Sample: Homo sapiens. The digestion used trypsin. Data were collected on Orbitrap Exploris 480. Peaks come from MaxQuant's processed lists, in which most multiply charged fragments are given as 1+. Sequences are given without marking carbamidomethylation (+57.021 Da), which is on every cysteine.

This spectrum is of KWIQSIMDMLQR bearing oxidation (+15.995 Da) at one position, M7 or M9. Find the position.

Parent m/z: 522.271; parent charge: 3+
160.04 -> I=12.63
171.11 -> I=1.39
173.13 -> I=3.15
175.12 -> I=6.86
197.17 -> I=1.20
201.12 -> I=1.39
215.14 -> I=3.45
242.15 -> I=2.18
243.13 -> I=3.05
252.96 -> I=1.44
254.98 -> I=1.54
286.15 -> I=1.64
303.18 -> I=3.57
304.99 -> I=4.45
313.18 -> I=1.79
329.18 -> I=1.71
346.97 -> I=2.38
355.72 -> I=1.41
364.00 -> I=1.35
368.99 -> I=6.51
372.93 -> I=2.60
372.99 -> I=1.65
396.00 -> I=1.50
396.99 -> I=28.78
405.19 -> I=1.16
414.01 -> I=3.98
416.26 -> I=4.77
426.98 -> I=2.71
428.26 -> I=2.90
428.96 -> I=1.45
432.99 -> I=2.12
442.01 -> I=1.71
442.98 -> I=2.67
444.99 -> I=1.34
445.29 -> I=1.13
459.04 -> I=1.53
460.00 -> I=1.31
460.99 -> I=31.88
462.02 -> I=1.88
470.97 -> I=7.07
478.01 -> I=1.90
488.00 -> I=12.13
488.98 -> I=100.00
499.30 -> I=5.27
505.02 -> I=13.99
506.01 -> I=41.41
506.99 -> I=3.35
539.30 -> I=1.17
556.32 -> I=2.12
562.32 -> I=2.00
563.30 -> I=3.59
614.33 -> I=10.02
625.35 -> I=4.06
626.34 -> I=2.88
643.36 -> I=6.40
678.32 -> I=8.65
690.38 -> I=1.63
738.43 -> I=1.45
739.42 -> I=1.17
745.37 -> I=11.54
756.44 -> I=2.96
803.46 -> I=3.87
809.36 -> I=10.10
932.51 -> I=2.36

Modification site M9, peptide KWIQSIMDM[Oxidation]LQR. Localization to M9 is in line with y4 at 563.30 and y5 at 678.32; localization to M7 is not.

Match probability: 99%
Fragment annotation: 745.37 = y6-CH4SO | 809.36 = y6 | 614.33 = y5-CH4SO | 678.32 = y5 | 175.12 = y1 | 643.36 = b5 | 499.30 = y4-CH4SO | 416.26 = y3 | 625.35 = b5-H2O | 563.30 = y4 | 303.18 = y2 | 756.44 = b6 | 428.26 = b3 | 556.32 = b4 | 313.18 = b5-H2O(2+) | 286.15 = y2-NH3 | 738.43 = b6-H2O | 539.30 = b4-NH3 | 739.42 = b6-NH3 | 405.19 = y6(2+)